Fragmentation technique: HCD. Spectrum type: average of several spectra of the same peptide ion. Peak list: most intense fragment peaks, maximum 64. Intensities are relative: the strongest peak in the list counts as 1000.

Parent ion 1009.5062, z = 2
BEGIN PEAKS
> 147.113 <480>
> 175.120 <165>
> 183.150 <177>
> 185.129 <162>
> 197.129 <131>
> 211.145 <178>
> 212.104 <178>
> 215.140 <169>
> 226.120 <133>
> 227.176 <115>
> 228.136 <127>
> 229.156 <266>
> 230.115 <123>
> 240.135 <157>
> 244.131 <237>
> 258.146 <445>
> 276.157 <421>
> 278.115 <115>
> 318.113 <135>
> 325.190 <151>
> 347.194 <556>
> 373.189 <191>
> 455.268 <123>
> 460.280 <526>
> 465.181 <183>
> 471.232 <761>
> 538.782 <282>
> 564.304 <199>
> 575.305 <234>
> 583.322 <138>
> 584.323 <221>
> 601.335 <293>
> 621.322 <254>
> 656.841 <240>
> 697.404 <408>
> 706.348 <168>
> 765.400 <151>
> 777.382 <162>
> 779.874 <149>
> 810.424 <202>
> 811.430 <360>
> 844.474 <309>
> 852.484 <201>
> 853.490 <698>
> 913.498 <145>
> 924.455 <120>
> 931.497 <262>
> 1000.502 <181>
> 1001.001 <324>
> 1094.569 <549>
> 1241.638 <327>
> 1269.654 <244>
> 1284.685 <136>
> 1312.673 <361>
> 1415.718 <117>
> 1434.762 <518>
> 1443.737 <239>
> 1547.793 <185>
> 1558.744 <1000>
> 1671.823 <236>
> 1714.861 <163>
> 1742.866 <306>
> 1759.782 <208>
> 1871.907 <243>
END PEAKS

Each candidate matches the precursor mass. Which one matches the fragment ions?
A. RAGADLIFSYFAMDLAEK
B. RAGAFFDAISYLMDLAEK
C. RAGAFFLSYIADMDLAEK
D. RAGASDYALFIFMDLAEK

It's A: RAGADLIFSYFAMDLAEK.

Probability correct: 0.99
Marked peaks: 147.113 is y1, 185.129 is LA internal, 227.176 is LI internal, 258.146 is y2-18, 276.157 is y2, 318.113 is AMD internal, 347.194 is y3, 460.280 is y4, 465.181 is FAMD internal, 471.232 is b5, 538.782 is b10-18^2+, 575.305 is y5, 584.323 is b6, 621.322 is b11^2+, 656.841 is b12^2+, 697.404 is b7, 706.348 is y6, 765.400 is y13-18^2+, 777.382 is y7, 779.874 is b14^2+, 844.474 is b8, 913.498 is b9-18, 924.455 is y8, 931.497 is b9, 1000.502 is parent-18^2+, 1001.001 is parent-17^2+, 1094.569 is b10, 1241.638 is b11, 1284.685 is a12, 1312.673 is b12, 1547.793 is y13, 1558.744 is b14, 1671.823 is b15, 1714.861 is a16, 1742.866 is b16, 1871.907 is b17